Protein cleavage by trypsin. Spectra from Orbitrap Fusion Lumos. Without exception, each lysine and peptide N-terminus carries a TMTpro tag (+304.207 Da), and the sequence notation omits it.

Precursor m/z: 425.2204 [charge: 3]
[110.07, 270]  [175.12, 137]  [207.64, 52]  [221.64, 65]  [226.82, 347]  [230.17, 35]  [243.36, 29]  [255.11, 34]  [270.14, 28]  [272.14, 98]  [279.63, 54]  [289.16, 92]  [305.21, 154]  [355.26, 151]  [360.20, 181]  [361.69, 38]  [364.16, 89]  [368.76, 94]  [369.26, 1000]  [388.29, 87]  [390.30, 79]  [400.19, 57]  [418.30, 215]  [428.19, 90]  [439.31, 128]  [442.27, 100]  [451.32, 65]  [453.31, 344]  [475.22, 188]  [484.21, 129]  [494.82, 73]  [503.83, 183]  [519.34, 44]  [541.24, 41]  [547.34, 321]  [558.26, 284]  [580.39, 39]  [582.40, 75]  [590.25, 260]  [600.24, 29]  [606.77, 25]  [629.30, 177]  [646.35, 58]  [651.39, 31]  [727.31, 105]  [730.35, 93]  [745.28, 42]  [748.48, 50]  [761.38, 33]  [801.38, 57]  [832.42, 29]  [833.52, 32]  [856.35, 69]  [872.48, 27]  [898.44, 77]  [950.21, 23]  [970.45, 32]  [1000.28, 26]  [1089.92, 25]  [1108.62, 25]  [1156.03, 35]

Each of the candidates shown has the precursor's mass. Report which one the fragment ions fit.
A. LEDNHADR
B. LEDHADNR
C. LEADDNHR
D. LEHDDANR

Final answer: D, LEHDDANR. Matched b and y ions per candidate: 6 for A, 8 for B, 6 for C and 10 for D.

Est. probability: 99%
What each peak is: 547.34 [b2], 110.07 [immonium H], 590.25 [y5], 418.30 [b1], 475.22 [y4], 360.20 [y3], 305.21 [tag ion], 175.12 [y1], 727.31 [y6], 272.14 [y2-17], 289.16 [y2], 364.16 [y6^2+], 390.30 [a1], 856.35 [y7], 519.34 [a2]